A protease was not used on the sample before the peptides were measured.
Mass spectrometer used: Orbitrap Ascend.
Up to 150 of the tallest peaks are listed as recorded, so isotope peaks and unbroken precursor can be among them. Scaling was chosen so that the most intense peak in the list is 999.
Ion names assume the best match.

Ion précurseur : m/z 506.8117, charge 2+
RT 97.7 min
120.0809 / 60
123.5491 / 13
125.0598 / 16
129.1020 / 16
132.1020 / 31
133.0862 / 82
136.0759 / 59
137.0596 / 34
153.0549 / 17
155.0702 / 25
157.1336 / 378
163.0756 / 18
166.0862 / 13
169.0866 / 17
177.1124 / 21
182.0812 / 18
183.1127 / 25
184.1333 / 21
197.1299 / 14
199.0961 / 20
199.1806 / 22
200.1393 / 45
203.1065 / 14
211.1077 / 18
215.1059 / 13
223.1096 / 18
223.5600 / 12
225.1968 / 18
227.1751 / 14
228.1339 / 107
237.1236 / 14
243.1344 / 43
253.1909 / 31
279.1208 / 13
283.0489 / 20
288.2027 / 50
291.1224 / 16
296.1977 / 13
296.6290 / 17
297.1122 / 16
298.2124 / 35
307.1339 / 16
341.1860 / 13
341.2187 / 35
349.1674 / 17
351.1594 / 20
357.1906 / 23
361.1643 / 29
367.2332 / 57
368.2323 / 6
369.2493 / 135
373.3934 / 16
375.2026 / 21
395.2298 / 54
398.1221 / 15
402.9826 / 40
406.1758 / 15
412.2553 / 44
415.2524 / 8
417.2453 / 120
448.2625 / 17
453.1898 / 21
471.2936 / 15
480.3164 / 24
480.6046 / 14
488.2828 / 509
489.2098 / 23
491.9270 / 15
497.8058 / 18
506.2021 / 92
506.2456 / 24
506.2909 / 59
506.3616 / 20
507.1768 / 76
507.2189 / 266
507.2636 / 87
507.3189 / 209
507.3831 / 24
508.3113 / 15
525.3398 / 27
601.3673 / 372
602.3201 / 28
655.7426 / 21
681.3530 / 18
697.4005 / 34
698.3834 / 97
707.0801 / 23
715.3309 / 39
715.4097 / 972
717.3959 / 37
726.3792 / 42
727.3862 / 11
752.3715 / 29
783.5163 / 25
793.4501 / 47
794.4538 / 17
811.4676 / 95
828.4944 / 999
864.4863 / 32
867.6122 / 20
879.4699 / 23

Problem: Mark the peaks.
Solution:
- y1+, 132.1020
- y2+, 288.2027
- y3+, 417.2453
- y4+, 488.2828
- y5+, 601.3673
- y6+, 715.4097
- y7+, 828.4944
- y8++, 471.2936
- b3+, 298.2124
- b4+, 412.2553
- b5+, 525.3398
- y6-H2O+, 697.4005
- y6-NH3+, 698.3834
- y7-NH3+, 811.4676
- b4-NH3+, 395.2298
- b8-NH3+, 864.4863
- a2+, 157.1336
- p-H2O++, 497.8058
- int(LL-CO), 199.1806
- int(LN-CO), 200.1393
- int(LL), 227.1751
- int(LN), 228.1339
- int(LLN), 341.2187
- int(AER), 357.1906

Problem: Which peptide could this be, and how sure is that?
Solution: ALLNLAERL, probability 0.99

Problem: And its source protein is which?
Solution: E3 ubiquitin-protein ligase RNF38 (RNF38, Q9H0F5), residues 422 to 430; number of other genes with the same peptide: 1.